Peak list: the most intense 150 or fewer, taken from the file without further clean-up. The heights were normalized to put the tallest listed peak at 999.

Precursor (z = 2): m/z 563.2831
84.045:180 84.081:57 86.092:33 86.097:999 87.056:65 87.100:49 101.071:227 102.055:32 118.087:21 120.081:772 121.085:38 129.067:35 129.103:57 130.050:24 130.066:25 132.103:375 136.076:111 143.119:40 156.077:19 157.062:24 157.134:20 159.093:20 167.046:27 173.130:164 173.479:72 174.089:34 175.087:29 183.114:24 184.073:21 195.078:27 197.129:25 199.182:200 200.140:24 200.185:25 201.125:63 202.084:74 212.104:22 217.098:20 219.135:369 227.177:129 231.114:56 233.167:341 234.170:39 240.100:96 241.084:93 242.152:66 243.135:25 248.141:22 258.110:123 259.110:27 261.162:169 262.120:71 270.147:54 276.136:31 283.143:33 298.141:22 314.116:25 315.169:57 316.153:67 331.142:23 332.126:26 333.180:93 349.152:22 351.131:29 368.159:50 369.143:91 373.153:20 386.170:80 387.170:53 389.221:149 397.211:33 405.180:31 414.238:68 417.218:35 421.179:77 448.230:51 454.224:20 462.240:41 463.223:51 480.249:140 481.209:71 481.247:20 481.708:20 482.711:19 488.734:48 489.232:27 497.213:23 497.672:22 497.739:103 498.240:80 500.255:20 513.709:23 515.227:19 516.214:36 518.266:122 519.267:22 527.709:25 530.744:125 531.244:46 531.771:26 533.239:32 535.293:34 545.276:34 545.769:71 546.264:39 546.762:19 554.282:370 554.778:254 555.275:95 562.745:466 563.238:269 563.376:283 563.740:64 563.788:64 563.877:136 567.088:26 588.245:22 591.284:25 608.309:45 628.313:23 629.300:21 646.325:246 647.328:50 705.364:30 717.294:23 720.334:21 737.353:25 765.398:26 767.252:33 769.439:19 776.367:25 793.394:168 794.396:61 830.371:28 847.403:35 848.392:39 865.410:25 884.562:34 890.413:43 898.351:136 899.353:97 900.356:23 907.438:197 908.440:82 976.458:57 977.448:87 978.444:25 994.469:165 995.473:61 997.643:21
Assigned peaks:
E-H2O immonium: 84.045
L/I immonium: 86.097
N immonium: 87.056
L/I immonium iso1: 87.100
Q immonium: 101.071
E immonium: 102.055
F immonium: 120.081
F immonium iso1: 121.085
y1: 132.103
internal NS-CO: 174.089
internal NS-H2O: 184.073
y2-H2O: 201.125
internal NS: 202.084
y2: 219.135
a2: 233.167
a2 iso1: 234.170
internal QE-H2O: 240.100
internal LQ: 242.152
internal QF-CO: 248.141
internal QE: 258.110
b2: 261.162
internal FN: 262.120
internal QF: 276.136
y3-H2O: 315.169
y3-NH3: 316.153
internal FNS-H2O: 331.142
y3: 333.180
internal FNS: 349.152
internal QEQ-H2O: 368.159
internal QEQ: 386.170
internal EQF-H2O: 387.170
b3: 389.221
internal EQF: 405.180
y4-H2O: 462.240
y4-NH3: 463.223
y4: 480.249
b4-H2O: 500.255
b4: 518.266
b4 iso1: 519.267
internal QEQF: 533.239
parent-H2O++: 554.282
y5-NH3: 591.284
y5: 608.309
b5-H2O: 628.313
b5-NH3: 629.300
b5: 646.325
b5 iso1: 647.328
y6: 737.353
a6: 765.398
b6-NH3: 776.367
b6: 793.394
b6 iso1: 794.396
y7-H2O: 847.403
y7-NH3: 848.392
y7: 865.410
b7-NH3: 890.413
b7: 907.438
b7 iso1: 908.440
b8-H2O: 976.458
b8-NH3: 977.448
b8-NH3 iso1: 978.444
b8: 994.469
b8 iso1: 995.473
Peptide call: FLQEQFNSI (prob. 0.99)
Formula: C52H76N12O16; Monoisotopic mass: 1124.5502 Da; Intensity explained: 58%; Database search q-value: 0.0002; From protein: Large proline-rich protein BAG6 (BAG6, P46379); Protein's organism: Homo sapiens; Observed mass: 1124.552 Da; Stretches of unproven order: F1-L2

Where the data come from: The sample originates from Homo sapiens. Sample conditions: run type: fraction series; strain: SK-N-MC expressing HLA-A*02:01; material: cells; health: Ewing sarcoma; treatment: interferon gamma; dose: 100 IU/mL; time: 24 h; extract: HLA class I peptides (bb7.2 immunoprecipitation); fraction: 2. These are peptides measured without any protease digest. Instrument used: Orbitrap Fusion. Fragmentation used: HCD.